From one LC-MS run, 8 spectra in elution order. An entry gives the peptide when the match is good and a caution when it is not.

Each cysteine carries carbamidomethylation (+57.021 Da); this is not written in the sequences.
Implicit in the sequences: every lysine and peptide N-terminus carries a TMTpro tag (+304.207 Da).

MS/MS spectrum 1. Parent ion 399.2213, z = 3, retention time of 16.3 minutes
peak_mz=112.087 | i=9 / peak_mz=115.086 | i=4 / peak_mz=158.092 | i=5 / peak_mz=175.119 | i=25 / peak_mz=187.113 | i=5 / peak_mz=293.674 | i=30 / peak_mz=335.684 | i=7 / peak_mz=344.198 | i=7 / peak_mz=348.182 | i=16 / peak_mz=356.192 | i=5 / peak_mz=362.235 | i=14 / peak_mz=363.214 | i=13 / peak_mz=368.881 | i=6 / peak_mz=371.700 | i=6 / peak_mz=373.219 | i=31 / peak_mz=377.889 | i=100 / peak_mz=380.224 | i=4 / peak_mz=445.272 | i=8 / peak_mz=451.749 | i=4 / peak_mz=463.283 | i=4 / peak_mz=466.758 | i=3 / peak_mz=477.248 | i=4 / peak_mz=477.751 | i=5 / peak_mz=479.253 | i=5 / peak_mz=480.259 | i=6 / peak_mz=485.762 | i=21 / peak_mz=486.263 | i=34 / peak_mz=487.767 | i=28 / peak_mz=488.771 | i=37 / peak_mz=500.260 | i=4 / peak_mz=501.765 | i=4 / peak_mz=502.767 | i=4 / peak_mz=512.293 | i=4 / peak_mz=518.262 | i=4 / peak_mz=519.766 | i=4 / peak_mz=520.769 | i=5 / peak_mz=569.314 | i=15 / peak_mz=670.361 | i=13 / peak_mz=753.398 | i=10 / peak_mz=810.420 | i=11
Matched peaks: 377.89 is p-64^3 | 373.22 is y3 | 293.67 is y5^2 | 175.12 is y1 | 569.31 is y5-17 | 362.24 is b1 | 670.36 is y6-17 | 112.09 is immonium R-17 | 445.27 is b2-64 | 335.68 is y6-17^2 | 344.20 is y6^2 | 187.11 is y3^2 | 158.09 is y1-17 | 356.19 is y3-17 | 512.29 is y4-17 | 451.75 is b6-18^2
Matches:
#1 GM[Oxidation]TGRPTR, 99%
Observed mass: 1194.642 Da

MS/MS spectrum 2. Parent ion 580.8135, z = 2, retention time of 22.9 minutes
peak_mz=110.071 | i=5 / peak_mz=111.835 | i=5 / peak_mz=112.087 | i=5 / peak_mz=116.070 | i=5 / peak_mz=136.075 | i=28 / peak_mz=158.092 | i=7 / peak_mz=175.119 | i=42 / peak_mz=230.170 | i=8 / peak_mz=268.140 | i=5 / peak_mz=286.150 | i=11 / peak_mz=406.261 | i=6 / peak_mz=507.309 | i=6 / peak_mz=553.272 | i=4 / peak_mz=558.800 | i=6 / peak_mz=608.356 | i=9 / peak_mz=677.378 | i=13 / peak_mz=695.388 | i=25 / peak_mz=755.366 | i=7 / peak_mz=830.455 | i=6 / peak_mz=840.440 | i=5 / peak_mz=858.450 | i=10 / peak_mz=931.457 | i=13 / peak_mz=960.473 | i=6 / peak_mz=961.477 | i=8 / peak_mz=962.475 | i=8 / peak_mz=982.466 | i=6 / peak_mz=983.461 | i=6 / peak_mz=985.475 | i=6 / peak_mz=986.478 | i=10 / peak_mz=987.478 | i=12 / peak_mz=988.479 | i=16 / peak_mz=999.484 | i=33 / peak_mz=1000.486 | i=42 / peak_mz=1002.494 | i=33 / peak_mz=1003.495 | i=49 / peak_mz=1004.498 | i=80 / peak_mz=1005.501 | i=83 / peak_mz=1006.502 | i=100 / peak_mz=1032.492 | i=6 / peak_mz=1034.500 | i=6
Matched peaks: 175.12 is y1 | 136.08 is immonium Y | 695.39 is b4 | 677.38 is b4-18 | 286.15 is y2-17 | 858.45 is b5 | 608.36 is b3 | 158.09 is y1-17 | 755.37 is y6 | 830.46 is a5 | 406.26 is b1 | 507.31 is b2 | 112.09 is immonium R-17 | 840.44 is b5-18 | 553.27 is y4
Matches:
#1 TTTSYQR, 99%
Observed mass: 1159.612 Da

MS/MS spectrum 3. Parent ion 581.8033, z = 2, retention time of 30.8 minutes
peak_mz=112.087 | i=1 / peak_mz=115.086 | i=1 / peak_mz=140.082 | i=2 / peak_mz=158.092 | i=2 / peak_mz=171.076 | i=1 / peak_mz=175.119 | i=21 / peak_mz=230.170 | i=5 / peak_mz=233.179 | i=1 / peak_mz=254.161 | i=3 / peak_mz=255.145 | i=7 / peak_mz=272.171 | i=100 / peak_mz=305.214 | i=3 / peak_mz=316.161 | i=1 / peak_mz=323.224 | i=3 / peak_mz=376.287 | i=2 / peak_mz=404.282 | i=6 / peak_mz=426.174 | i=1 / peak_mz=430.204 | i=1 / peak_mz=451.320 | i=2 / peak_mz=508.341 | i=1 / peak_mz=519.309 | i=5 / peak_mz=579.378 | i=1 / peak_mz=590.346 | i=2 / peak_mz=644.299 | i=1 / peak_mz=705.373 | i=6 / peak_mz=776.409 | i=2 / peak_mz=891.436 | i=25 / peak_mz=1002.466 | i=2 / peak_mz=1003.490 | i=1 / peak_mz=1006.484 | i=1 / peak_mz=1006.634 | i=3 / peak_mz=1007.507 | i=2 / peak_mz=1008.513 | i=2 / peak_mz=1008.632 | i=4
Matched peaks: 272.17 is y2 | 891.44 is b6 | 175.12 is y1 | 255.15 is y2-17 | 404.28 is b1 | 705.37 is b4 | 519.31 is b2 | 305.21 is intact tag | 254.16 is y2-18 | 776.41 is b5 | 376.29 is a1 | 158.09 is y1-17 | 590.35 is b3 | 112.09 is immonium R-17 | 644.30 is y6
Matches:
#1 VDADADPR, 99%
Observed mass: 1161.592 Da

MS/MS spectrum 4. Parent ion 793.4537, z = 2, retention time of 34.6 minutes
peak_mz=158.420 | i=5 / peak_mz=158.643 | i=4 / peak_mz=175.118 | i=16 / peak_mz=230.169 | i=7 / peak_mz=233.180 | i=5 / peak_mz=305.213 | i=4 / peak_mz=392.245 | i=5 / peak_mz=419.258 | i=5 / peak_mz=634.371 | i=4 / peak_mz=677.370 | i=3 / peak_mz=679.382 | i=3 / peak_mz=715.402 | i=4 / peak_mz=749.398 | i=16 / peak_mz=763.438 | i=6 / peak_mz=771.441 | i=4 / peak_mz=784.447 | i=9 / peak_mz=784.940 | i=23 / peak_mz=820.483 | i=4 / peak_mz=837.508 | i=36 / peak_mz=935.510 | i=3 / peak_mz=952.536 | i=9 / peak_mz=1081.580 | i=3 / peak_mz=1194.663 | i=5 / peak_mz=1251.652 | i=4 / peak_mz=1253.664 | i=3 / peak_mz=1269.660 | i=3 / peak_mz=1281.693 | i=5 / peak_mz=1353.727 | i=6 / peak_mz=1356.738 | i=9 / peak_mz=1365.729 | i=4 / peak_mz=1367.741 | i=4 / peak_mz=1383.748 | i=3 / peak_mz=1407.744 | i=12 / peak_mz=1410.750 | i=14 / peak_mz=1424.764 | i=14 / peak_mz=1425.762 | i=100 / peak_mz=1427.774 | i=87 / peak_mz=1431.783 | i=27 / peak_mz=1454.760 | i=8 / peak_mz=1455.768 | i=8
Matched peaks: 837.51 is y4 | 784.94 is p-17^2 | 749.40 is b4 | 175.12 is y1 | 784.45 is p-18^2 | 952.54 is y5 | 392.25 is b1 | 1194.66 is y7 | 419.26 is y4^2 | 634.37 is b3 | 820.48 is y4-17 | 305.21 is intact tag | 1081.58 is y6 | 935.51 is y5-17
Matches:
#1 SLEDKTER, 99%
Observed mass: 1584.893 Da

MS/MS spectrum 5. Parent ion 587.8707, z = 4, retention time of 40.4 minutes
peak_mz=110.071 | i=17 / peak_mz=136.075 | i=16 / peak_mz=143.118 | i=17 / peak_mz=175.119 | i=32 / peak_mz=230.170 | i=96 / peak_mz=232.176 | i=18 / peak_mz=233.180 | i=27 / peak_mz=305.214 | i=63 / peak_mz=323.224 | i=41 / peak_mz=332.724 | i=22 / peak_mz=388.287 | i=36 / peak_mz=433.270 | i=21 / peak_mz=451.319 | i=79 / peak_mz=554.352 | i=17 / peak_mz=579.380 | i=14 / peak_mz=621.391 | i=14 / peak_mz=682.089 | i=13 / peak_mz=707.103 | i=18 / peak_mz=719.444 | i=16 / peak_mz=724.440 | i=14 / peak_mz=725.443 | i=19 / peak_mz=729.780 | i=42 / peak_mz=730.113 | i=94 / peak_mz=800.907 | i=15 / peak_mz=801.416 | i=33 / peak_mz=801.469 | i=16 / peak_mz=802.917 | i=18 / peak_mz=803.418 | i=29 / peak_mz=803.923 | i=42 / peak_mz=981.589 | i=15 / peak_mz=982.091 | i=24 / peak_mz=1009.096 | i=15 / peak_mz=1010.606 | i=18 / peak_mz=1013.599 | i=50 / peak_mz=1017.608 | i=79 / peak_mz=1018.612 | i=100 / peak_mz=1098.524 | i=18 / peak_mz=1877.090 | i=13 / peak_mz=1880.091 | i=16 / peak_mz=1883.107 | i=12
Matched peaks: 451.32 is y1 | 305.21 is intact tag | 433.27 is b1 | 554.35 is b4^2 | 621.39 is y5^2
Matches:
#1 QKLETQEKK, 90%
Observed mass: 2347.454 Da

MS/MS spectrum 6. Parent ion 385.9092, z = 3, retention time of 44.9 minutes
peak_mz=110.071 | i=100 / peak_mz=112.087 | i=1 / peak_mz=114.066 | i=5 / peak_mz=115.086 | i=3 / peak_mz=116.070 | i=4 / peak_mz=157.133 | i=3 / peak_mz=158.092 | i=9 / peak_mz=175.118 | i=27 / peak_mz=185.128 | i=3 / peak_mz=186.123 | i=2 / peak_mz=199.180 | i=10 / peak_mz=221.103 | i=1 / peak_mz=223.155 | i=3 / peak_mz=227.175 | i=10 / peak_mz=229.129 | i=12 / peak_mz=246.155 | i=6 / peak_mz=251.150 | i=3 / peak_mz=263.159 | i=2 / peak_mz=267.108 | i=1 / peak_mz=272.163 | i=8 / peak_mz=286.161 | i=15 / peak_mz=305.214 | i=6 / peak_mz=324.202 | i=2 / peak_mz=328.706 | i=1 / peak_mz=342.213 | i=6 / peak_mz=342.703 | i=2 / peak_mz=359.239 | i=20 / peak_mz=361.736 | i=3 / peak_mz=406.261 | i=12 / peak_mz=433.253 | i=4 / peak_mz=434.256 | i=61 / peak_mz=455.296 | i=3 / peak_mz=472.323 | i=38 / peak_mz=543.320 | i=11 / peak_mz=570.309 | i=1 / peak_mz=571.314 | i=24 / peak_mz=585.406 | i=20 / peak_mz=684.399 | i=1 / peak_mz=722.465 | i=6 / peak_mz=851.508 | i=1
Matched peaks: 110.07 is immonium H | 434.26 is b1 | 472.32 is y4 | 175.12 is y1 | 571.31 is b2 | 359.24 is y3 | 585.41 is y5 | 286.16 is b2^2 | 229.13 is y2-17 | 406.26 is a1 | 543.32 is a2 | 227.18 is int. LL | 199.18 is int. LL-28 | 158.09 is y1-17 | 246.16 is y2 | 305.21 is intact tag | 342.21 is y3-17 | 722.47 is y6 | 251.15 is int. HL | 223.16 is int. HL-28 | 157.13 is int. LA-28 | 455.30 is y4-17 | 361.74 is y6^2 | 185.13 is int. LA | 342.70 is b3^2 | 112.09 is immonium R-17 | 684.40 is b3
Matches:
#1 EHLLLAR, 99%
Observed mass: 1154.706 Da

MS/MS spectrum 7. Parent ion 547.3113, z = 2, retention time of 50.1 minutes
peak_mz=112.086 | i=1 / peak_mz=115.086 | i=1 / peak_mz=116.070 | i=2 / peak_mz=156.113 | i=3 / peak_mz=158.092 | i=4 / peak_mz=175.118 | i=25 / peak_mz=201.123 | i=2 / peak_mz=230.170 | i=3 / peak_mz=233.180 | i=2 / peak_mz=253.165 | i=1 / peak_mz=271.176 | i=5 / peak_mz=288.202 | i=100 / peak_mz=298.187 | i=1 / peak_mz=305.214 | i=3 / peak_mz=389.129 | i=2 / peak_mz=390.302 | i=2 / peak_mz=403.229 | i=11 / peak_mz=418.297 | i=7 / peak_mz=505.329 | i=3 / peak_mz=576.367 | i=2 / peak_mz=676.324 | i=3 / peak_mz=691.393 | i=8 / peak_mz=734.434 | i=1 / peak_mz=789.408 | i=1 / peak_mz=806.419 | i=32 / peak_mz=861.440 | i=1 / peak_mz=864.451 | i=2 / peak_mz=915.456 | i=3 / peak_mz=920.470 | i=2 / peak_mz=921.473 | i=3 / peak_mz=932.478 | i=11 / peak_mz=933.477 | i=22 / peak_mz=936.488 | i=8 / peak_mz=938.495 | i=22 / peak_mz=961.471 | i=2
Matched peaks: 288.20 is y2 | 806.42 is b5 | 175.12 is y1 | 403.23 is y3 | 691.39 is b4 | 418.30 is b1 | 271.18 is y2-17 | 158.09 is y1-17 | 305.21 is intact tag | 505.33 is b2 | 676.32 is y6 | 390.30 is a1 | 576.37 is b3 | 389.13 is int. SADD | 112.09 is immonium R-17
Matches:
#1 LSADDIR, 65%
#2 LSADDLR, 30%
The I/L forms fit the peaks equally well.
Observed mass: 1092.608 Da

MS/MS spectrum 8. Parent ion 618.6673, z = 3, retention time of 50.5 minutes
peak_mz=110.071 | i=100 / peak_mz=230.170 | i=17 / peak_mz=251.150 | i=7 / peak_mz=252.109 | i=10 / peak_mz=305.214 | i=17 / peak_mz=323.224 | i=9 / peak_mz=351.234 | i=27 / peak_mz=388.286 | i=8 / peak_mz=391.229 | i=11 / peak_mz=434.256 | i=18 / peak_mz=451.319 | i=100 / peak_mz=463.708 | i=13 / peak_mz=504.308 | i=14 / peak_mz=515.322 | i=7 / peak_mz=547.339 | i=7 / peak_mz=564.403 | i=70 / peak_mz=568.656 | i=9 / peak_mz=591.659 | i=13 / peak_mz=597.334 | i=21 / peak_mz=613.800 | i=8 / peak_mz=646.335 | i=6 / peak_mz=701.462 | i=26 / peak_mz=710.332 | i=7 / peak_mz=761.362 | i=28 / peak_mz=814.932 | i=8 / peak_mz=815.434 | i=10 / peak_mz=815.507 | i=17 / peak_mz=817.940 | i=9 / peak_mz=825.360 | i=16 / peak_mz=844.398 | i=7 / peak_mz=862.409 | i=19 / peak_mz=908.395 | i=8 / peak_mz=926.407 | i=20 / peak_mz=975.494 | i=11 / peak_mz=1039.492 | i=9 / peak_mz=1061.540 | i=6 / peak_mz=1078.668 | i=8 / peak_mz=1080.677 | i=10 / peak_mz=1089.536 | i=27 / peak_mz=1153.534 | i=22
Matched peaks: 451.32 is y1 | 110.07 is immonium H | 564.40 is y2 | 761.36 is b4-64 | 351.23 is y3^2 | 1089.54 is b7-64 | 701.46 is y3 | 1153.53 is b7 | 597.33 is p-64^3 | 926.41 is b5 | 862.41 is b5-64 | 434.26 is b1 | 815.51 is y4 | 305.21 is intact tag | 825.36 is b4 | 975.49 is b6-64 | 252.11 is int. NH | 1039.49 is b6 | 908.40 is b5-18 | 515.32 is y6^2 | 251.15 is int. HL | 710.33 is b3 | 646.34 is b3-64
Matches:
#1 EM[Oxidation]EDTLNHLK, 99%
Observed mass: 1852.980 Da

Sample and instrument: Organism of origin: Homo sapiens. The digestion used trypsin. Measured on Orbitrap Exploris 480 (HCD).